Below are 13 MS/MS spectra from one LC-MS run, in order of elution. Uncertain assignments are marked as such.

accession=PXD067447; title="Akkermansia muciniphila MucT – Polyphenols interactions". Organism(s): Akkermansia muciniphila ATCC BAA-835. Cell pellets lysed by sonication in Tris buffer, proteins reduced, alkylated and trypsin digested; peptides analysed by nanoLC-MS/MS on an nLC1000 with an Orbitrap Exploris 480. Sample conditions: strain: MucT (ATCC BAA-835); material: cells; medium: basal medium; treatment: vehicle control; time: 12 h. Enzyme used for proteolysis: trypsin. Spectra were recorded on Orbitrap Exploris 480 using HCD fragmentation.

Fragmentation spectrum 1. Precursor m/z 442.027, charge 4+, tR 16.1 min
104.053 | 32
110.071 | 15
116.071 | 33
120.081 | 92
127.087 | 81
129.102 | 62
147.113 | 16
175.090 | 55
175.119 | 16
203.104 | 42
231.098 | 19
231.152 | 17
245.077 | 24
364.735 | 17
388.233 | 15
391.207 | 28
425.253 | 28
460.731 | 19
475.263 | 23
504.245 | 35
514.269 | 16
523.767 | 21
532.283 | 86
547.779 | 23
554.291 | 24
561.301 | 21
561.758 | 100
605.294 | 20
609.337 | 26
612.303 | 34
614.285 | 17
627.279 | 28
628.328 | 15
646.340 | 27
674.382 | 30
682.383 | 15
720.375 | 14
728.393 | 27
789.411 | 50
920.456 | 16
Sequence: none found

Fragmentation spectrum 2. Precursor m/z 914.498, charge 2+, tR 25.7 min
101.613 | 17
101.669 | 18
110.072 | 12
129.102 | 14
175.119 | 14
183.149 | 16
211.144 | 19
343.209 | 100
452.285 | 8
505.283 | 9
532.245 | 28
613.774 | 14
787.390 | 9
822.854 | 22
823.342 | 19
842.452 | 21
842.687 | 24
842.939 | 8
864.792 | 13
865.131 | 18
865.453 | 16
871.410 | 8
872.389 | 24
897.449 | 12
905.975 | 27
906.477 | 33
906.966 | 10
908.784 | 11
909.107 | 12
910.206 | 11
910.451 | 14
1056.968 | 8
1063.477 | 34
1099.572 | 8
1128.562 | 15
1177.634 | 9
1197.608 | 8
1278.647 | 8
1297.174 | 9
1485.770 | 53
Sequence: none found

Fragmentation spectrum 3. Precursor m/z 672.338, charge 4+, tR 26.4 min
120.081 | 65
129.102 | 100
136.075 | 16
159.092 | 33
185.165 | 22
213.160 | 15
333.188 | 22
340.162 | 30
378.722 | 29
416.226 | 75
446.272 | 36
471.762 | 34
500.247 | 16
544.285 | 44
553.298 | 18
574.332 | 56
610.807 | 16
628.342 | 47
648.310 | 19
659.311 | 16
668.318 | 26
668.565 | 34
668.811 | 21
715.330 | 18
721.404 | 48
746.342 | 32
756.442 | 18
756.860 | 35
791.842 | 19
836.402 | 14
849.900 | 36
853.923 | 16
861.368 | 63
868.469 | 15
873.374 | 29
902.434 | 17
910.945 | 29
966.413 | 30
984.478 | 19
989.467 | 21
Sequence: no peptide assigned

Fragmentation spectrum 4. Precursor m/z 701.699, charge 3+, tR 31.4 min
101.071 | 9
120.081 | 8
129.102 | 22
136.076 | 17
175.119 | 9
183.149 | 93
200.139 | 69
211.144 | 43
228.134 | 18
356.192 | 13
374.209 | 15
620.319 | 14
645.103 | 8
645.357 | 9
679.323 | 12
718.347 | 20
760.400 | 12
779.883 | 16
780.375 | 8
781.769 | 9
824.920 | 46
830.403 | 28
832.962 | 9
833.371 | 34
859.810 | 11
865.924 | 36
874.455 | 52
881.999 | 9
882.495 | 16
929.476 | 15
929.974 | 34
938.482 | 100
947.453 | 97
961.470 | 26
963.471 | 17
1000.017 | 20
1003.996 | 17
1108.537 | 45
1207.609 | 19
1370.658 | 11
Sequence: NIQVEELTRQMEELKSR
Confidence in the match: medium, 80%
Next best: NLQVEELTRQMDELKTR (very low, 10%)
Different peptides fit this precursor.
Fragment assignments (first sequence):
  938.482 y15^2
  200.139 a2
  874.455 y14^2
  824.920 y13^2
  929.974 y15-NH3^2
  228.134 b2
  929.476 y15-H2O^2
  356.192 b3
  760.400 y12^2
  101.071 imm. Q
  175.119 y1

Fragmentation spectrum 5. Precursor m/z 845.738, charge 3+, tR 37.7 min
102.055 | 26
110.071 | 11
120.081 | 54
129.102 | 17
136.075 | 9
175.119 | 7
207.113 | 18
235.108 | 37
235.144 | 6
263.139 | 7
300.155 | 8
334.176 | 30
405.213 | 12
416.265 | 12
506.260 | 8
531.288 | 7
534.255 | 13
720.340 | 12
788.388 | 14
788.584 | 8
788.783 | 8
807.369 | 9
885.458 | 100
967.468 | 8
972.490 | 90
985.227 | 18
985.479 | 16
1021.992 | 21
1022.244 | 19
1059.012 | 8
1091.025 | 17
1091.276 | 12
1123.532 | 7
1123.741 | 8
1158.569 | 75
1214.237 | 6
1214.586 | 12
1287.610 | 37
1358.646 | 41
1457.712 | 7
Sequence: not identified
Several fragments fit a peptide of similar m/z: AYVAEWSPAWDAGLR (2+, m/z 846.42): y1 175.119, b2 235.108, b3 334.176, b4 405.213, y4 416.265, y5 531.288, b5 534.255, b6 720.340, b7 807.369, y8 885.458, y9 972.490, y10 1158.569, y11 1287.610, y12 1358.646, y13 1457.712

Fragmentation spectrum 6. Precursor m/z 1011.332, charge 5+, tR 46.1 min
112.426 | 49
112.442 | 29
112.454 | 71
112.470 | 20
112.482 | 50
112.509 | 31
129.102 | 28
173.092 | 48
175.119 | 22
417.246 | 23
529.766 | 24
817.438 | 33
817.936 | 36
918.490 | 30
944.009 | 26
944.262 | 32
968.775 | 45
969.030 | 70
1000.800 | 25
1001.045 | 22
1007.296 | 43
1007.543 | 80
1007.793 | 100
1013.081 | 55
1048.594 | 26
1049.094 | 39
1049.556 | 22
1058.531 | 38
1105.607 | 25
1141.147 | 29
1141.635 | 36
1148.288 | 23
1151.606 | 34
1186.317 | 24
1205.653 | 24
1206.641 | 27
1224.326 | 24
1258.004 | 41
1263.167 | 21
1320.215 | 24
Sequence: none found

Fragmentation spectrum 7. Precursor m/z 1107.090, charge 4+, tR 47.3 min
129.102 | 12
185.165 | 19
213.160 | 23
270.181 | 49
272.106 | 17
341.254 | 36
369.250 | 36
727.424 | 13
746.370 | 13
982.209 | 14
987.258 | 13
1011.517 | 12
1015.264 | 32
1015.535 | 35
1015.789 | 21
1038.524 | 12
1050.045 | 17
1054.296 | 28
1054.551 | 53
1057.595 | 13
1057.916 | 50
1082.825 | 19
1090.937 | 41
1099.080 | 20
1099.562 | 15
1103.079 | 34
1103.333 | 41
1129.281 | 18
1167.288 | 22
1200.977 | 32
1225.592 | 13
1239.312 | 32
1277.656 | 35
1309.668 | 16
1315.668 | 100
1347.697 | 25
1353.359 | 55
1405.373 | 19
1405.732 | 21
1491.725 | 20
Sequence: unidentified

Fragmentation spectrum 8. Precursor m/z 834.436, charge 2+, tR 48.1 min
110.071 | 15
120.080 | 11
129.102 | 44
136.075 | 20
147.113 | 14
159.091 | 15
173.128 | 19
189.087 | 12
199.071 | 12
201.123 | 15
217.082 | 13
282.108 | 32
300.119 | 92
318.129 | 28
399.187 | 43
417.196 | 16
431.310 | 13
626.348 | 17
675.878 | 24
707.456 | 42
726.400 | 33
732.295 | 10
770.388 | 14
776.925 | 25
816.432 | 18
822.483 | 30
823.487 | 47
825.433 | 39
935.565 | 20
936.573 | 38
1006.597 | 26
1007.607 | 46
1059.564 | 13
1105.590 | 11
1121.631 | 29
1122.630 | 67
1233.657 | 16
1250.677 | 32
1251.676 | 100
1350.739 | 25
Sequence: no confident match

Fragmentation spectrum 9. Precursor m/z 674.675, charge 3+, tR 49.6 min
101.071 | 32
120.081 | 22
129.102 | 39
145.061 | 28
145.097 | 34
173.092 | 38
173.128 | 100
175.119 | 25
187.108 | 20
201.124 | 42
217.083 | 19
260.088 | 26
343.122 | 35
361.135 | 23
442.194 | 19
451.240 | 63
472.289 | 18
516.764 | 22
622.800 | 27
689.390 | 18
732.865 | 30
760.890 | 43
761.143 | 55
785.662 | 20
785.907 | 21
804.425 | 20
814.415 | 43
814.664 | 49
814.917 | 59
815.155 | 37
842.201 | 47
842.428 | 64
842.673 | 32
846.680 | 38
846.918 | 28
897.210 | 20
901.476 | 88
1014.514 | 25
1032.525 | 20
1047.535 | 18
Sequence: none found

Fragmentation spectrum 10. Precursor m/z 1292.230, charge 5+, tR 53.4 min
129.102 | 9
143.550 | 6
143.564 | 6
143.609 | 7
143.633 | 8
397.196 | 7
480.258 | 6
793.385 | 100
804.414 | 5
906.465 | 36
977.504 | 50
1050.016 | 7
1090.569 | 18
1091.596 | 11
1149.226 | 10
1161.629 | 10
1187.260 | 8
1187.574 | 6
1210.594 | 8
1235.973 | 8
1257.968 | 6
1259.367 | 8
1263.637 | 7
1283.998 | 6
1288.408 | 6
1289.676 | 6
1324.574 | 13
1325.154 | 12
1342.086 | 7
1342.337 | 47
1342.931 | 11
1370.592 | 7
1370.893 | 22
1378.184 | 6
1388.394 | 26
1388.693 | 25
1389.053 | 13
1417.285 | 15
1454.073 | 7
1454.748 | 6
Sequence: no peptide assigned

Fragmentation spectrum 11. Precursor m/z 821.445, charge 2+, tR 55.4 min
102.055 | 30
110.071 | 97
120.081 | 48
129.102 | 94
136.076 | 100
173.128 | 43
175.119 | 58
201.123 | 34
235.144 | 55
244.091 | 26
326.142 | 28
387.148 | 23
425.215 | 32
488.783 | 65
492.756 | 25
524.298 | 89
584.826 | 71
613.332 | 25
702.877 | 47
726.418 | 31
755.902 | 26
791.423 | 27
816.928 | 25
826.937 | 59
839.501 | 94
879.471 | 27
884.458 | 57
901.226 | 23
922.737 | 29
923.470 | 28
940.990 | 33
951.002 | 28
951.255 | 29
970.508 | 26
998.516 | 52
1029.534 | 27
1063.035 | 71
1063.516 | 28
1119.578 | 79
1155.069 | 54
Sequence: unknown

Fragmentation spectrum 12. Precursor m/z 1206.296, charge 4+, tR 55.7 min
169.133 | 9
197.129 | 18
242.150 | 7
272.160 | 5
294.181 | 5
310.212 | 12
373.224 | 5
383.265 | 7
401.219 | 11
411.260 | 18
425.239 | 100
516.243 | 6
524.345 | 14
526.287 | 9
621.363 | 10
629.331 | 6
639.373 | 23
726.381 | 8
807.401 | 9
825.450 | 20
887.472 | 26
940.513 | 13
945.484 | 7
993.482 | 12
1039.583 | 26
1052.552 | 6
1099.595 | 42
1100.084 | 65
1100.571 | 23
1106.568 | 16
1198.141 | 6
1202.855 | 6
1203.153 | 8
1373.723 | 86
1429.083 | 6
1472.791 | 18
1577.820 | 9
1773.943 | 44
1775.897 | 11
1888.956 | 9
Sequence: no confident match

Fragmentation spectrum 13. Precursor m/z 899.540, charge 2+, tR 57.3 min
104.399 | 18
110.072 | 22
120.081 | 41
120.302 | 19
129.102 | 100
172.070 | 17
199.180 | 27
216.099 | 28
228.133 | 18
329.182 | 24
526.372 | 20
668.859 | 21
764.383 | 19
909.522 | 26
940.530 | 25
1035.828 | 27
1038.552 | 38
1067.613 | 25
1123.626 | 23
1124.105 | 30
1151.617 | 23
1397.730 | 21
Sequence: unknown